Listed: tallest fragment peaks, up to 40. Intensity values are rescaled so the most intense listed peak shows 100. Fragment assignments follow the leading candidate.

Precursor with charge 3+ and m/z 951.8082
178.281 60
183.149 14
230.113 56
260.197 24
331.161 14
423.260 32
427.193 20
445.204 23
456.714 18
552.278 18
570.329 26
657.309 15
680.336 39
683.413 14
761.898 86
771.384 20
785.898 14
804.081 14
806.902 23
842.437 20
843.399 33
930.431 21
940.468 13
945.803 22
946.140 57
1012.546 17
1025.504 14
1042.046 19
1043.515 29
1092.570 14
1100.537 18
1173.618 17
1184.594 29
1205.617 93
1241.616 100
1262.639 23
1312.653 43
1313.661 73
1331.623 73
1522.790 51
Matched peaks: {"260.197": "y2", "423.260": "y3", "456.714": "b8-H2O++", "552.278": "b5", "570.329": "y4", "657.309": "b13-H2O++", "680.336": "b6", "683.413": "y5", "761.898": "y15++", "771.384": "b15++", "806.902": "b16++", "843.399": "b7", "930.431": "b8", "945.803": "precursor-H2O+++", "946.140": "precursor-NH3+++", "1012.546": "y9", "1025.504": "b9-H2O", "1043.515": "b9", "1100.537": "b10", "1184.594": "y11", "1241.616": "y12", "1312.653": "y13", "1331.623": "b13", "1522.790": "y15"}
Hits:
* HVDTVQYSLGSGSPLAGGDSNGALFYIK, probability 99%
PTMs: none
Molecular formula: C127H193N33O42
Calculated monoisotopic mass: 2852.3981 Da
Precursor mass error: +1.6 ppm
Bond coverage: 15 of 27
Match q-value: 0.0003
Protein's organism: Bacillus subtilis

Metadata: The biological material was derived from Bacillus subtilis subsp. subtilis str. 168. Recorded for this sample: strain: 168; material: cells, soluble proteome; treatment: in-cell crosslinking with DSSO; extract: crosslinked peptides enriched by cation exchange and size exclusion chromatography. Protease used: trypsin. Source instrument: Orbitrap Fusion Lumos.